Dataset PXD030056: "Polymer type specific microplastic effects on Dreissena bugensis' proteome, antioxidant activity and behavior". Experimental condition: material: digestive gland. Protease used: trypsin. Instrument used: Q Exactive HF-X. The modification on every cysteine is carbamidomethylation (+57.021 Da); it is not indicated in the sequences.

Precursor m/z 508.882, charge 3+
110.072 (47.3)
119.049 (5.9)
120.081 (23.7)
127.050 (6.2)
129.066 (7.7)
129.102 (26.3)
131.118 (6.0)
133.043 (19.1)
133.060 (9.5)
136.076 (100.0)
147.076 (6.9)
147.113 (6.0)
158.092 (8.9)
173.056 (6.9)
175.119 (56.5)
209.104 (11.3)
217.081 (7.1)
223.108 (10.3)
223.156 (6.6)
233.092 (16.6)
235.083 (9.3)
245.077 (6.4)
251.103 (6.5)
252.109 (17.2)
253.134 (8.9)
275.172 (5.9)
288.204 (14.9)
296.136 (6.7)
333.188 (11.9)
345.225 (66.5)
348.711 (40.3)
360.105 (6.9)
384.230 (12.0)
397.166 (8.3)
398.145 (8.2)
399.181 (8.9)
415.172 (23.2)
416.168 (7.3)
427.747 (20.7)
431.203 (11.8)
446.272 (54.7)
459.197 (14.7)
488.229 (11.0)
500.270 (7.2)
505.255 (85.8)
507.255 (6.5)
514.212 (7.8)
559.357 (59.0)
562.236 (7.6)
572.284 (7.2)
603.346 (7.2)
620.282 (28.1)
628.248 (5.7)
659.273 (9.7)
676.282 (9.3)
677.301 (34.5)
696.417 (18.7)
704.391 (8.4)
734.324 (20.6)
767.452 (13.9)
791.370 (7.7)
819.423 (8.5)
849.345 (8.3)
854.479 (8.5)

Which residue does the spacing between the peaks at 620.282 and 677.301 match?
The residue matching the gap of 57.019 is glycine (G), residue mass 57.021.

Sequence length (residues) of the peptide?
Residue count: 13.

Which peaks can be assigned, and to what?
175.119 [y(1)+], 288.204 [y(2)+], 345.225 [y(3)+], 505.255 [y(4)+], 253.134 [y(4)++], 620.282 [y(5)+], 677.301 [y(6)+], 734.324 [y(7)+], 849.345 [y(8)+], 415.172 [b(3)+], 562.236 [b(4)+], 676.282 [b(5)+], 158.092 [y(1)-NH3+], 488.229 [y(4)-NH3+], 397.166 [b(3)-H2O+], 398.145 [b(3)-NH3+], 173.056 [int. DG], 252.109 [int. NH], 110.072 [immonium H], 120.081 [immonium F], 133.043 [immonium C(cam)], 136.076 [immonium Y]

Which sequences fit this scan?
YNHFNDGGDCGLR (99%)